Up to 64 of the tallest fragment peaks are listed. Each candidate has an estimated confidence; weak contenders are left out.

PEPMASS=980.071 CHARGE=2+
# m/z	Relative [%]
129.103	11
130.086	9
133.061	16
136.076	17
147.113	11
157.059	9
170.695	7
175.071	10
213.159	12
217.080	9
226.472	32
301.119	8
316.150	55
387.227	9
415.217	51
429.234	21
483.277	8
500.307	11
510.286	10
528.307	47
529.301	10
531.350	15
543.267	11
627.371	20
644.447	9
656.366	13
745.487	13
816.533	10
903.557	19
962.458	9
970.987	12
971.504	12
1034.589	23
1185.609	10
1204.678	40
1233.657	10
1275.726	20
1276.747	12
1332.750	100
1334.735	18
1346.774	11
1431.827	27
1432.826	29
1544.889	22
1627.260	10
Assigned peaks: y1 = 147.113 | y5 = 531.350 | y6 = 644.447 | y7 = 745.487 | y8 = 816.533 | y9 = 903.557 | y10 = 1034.589 | y12 = 1204.678 | y13 = 1275.726 | y14 = 1332.750 | y15 = 1431.827 | y16 = 1544.889 | b2 = 217.080 | b3 = 316.150 | b4 = 415.217 | b5 = 528.307 | b6 = 627.371 | y1-18 = 129.103 | y1-17 = 130.086 | b5-18 = 510.286 | a4 = 387.227 | a5 = 500.307 | int. VL = 213.159 | y15 isotope = 1432.826
Candidate sequences:
1. TDVVLVGAGIMSATLGTLIK	probable, 90%
Modified residues: none
Elemental formula: C87H155N21O27S
Matched intensity: 69%
Bonds covered: 14 of 19
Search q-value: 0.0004
Observed mass: 1958.127 Da
Order not shown by the fragments: T1-D2, G9-I10, G16-I19

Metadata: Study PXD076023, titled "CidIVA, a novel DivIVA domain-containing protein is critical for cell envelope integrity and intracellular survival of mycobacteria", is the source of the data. The sample: organism: Mycobacterium smegmatis; material: cell lysate immunoprecipitate; treatment: anti-FLAG pull-down; time: 12 h growth. Digested with trypsin. The instrument in this experiment was orbitrap; ions were fragmented by HCD.